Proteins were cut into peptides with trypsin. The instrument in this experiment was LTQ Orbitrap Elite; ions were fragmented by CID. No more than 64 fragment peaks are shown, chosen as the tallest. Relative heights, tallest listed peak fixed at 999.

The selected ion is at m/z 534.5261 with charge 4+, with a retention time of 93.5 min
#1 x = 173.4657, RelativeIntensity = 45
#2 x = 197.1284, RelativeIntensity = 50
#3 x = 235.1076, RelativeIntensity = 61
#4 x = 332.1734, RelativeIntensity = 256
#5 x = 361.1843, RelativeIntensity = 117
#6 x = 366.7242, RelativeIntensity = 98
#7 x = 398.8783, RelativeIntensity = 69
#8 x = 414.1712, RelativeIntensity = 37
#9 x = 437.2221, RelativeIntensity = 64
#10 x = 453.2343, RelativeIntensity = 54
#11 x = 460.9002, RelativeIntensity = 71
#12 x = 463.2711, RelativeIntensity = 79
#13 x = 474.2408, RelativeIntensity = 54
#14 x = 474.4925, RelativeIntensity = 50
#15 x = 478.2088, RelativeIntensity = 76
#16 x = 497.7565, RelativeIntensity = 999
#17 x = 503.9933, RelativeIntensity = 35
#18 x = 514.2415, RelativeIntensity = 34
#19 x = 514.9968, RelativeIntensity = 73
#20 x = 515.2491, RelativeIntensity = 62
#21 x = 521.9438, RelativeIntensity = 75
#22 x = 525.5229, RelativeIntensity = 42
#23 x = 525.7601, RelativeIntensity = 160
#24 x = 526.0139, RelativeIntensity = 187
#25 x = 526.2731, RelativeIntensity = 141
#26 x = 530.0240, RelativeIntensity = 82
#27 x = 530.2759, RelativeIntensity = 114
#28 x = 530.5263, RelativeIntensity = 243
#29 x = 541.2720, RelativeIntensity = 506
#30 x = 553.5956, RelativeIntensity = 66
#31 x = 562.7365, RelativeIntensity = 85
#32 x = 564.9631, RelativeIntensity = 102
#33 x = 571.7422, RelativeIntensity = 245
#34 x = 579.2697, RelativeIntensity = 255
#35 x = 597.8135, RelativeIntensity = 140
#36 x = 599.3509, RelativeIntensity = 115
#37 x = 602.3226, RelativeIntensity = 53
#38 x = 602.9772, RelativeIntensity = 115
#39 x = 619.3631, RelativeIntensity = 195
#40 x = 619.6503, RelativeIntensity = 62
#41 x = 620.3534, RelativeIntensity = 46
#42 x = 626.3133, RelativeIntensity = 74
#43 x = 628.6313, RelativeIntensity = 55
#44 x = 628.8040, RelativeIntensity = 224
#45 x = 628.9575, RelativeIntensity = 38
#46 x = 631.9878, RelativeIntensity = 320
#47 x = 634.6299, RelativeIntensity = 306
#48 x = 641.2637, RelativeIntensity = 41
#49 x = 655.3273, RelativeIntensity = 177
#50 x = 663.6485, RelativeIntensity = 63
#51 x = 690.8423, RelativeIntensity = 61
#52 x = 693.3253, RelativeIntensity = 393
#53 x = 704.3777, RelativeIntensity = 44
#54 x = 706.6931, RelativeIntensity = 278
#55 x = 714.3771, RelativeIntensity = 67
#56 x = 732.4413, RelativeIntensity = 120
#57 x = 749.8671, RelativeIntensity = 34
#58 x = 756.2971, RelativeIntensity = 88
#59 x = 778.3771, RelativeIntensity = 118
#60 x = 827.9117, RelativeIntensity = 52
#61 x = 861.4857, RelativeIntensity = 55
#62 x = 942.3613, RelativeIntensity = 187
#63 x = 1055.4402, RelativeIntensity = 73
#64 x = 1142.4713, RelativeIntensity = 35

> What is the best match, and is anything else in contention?
QISNERGFENVELGVMGKK
Posterior probability: 99%
Competing matches: none found

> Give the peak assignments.
693.3253 b12-H2O²⁺; 631.9878 y17³⁺; 579.2697 b10-H2O²⁺; 530.5263 precursor-NH3⁴⁺ M+1; 628.8040 b11-H2O²⁺; 619.3631 y6; 732.4413 y7; 778.3771 b14-H2O²⁺; 602.9772 y16³⁺; 530.2759 precursor-NH3⁴⁺; 564.9631 y15³⁺; 366.7242 y7²⁺; 530.0240 precursor-H2O⁴⁺; 463.2711 y4; 521.9438 y14³⁺; 861.4857 y8; 474.2408 y17⁴⁺; 602.3226 y11²⁺; 827.9117 b15-H2O²⁺; 474.4925 y17⁴⁺ M+1; 704.3777 y13²⁺; 749.8671 b13-H2O²⁺